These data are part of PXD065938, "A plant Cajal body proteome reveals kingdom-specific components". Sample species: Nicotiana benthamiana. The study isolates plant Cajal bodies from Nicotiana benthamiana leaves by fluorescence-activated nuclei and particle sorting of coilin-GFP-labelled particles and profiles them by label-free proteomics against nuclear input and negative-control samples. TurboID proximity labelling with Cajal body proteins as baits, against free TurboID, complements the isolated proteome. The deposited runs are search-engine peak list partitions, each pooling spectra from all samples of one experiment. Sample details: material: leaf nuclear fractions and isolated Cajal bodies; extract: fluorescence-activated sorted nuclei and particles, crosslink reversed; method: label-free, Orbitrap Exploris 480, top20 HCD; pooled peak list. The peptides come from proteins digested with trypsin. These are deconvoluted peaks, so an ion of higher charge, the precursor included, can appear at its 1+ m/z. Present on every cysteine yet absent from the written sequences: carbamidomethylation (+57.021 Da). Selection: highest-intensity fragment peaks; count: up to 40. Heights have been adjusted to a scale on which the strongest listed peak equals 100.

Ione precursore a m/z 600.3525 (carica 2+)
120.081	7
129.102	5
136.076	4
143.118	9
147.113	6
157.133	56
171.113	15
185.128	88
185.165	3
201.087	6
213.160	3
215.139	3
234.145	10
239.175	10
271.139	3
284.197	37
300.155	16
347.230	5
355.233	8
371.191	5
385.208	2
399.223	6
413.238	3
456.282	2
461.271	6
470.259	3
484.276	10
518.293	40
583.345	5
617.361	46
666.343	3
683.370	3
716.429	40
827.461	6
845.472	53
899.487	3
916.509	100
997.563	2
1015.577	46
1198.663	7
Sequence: ALVAEVVGNLSK
Confidence: 99%
Formula: C53H94N14O17; Mass error: -1.4 ppm; Cleavages seen: 10 of 11; Observed mass: 1198.690 Da
Assignments: 916.509 y9 | 185.128 b2 | 157.133 a2 | 845.472 y8 | 617.361 y6 | 1015.577 y10 | 716.429 y7 | 518.293 y5 | 284.197 b3 | 300.155 int(VAE) | 171.113 int(VA) | 234.145 y2 | 484.276 b5 | 143.118 int(VA-CO) | 355.233 b4 | 147.113 y1 | 461.271 y4 | 201.087 int(AE) | 827.461 y8-H2O | 399.223 int(VAEV) | 129.102 y1-H2O | 583.345 b6 | 347.230 y3 | 271.139 int(VGN) | 213.160 int(LV) | 899.487 y9-NH3 | 185.165 int(LV-CO) | 413.238 int(LVAE) | 997.563 y10-H2O | 385.208 int(EVVG) | 456.282 a5